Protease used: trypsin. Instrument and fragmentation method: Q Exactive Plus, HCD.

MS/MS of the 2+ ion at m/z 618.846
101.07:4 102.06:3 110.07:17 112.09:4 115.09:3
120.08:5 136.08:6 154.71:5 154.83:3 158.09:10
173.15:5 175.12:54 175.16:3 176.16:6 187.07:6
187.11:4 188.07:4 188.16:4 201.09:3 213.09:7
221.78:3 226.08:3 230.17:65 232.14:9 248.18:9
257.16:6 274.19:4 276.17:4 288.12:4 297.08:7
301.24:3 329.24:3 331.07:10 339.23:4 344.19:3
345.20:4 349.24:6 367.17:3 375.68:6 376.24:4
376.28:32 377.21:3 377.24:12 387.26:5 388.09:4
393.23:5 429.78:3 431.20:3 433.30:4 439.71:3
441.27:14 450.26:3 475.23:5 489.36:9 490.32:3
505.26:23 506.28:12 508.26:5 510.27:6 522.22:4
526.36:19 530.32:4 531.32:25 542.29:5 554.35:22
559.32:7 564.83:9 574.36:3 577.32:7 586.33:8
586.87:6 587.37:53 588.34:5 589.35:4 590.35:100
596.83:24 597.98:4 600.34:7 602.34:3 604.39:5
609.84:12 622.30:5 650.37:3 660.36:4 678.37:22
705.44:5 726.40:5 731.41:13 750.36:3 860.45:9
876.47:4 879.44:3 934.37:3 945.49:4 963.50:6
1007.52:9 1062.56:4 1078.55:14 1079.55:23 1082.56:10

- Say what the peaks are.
  y1 +R (175.12), y2 +V (274.19), y5 +PTS (559.32), y6 +T (660.36), y7 +A (731.41), y8 +E (860.45), b1 +[TMT6plex]-F (377.24), b2 +E (506.28), b3 +A (577.32), b4 +T (678.37), b6 +PT (876.47), b7 +S (963.50), b8 +V (1062.56), y1-NH3 (158.09), y2-NH3 (257.16), y3-NH3 (344.19), y5-NH3 (542.29), b7-H2O (945.49), a1 (349.24), a4 (650.37), prec-H2O++ (609.84), immonium E (102.06), immonium R-NH3 (112.09), immonium F (120.08), cleaved tag (230.17)

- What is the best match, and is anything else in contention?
  [TMT6plex]-FEATPTSVR
Probability: 0.99